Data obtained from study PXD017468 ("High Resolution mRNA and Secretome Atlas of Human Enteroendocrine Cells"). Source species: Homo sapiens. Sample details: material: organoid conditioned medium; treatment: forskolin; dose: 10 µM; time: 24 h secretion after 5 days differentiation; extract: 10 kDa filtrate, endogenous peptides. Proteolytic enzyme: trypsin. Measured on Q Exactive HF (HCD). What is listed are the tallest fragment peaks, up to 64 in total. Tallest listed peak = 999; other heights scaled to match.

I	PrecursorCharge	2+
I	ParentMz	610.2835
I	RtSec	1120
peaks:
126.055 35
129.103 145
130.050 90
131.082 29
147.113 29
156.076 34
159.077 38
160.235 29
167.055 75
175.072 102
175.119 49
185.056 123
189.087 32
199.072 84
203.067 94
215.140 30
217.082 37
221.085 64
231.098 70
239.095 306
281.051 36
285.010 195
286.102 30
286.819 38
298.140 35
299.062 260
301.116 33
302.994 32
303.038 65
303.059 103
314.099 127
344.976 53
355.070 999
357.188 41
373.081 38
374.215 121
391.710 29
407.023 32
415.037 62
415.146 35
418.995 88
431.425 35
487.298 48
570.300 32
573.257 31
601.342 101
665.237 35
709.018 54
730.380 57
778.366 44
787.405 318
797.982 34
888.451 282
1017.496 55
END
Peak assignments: 374.215 [y3 +RQA], 487.298 [y4 +I], 601.342 [y5 +N], 730.380 [y6 +E], 787.405 [y7 +G], 888.451 [y8 +T], 1017.496 [y9 +E], 203.067 [b2 +DS], 357.188 [y3-NH3], 185.056 [b2-H2O], 314.099 [b3-H2O], 415.146 [b4-H2O], 175.072 [a2], 301.116 [int(GEN)]
Best match: DSETGENIRQA (99%)
Molecular formula: C47H78N16O22
Calculated monoisotopic mass: 1218.5477 Da